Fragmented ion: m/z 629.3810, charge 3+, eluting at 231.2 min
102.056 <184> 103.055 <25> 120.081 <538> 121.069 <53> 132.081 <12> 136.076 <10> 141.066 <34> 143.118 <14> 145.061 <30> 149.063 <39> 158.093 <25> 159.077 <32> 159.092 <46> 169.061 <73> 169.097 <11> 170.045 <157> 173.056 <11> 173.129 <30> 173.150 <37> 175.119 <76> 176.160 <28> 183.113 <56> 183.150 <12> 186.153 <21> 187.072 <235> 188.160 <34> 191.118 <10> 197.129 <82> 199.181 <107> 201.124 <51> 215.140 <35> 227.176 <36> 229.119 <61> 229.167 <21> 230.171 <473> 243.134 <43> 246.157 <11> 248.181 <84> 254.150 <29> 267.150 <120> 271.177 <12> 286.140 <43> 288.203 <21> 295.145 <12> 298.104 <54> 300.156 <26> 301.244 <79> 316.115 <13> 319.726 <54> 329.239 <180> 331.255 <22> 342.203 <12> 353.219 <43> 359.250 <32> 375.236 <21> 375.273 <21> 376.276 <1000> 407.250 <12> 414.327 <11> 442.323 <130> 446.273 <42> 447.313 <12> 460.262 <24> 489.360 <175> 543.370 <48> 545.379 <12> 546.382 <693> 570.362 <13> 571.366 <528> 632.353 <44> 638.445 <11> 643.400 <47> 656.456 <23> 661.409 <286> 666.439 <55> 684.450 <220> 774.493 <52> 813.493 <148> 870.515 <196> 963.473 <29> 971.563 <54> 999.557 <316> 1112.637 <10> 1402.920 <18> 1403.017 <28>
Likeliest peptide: [TMT6plex]-VLEIEGEIIDGLK[TMT6plex] (high)
Modifications: a TMT 6/10/11-plex tag on the N-terminus and a TMT 6/10/11-plex tag on K13
Chemical formula: C80[13C]8H150N16[15N]2O26
Calculated mass: 1885.1178 Da
Precursor error: +1.8 ppm
Backbone bonds with an ion: 12 of 12
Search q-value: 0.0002
Stretches of unproven order: none
Ion assignments: [(376.28, "y1"), (546.38, "y3"), (571.37, "b3"), (230.17, "tag ion"), (999.56, "b7"), (661.41, "y4"), (187.07, "internal-EG"), (684.45, "b4"), (870.52, "b6"), (102.06, "imm(E)"), (329.24, "b1"), (489.36, "y2"), (813.49, "b5"), (442.32, "b2"), (199.18, "internal-II-CO"), (301.24, "a1"), (169.06, "internal-EG-H2O"), (229.12, "internal-ID"), (666.44, "b4-H2O"), (971.56, "a7"), (298.10, "internal-EGE-H2O"), (774.49, "y5"), (201.12, "internal-ID-CO"), (543.37, "a3"), (643.40, "y4-H2O"), (286.14, "internal-IDG"), (243.13, "internal-LE"), (227.18, "internal-II"), (215.14, "internal-LE-CO"), (359.25, "y1-NH3"), (159.08, "internal-EG-CO"), (145.06, "internal-DG-CO"), (300.16, "internal-IEG"), (656.46, "a4"), (316.12, "internal-EGE"), (342.20, "internal-IID"), (414.33, "a2"), (173.06, "internal-DG"), (1112.64, "b8")]

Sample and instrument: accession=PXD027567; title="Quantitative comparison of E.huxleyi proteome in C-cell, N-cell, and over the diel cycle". The sample is from Emiliania huxleyi. The protease used was trypsin. How were the spectra acquired? On Q Exactive HF, using HCD.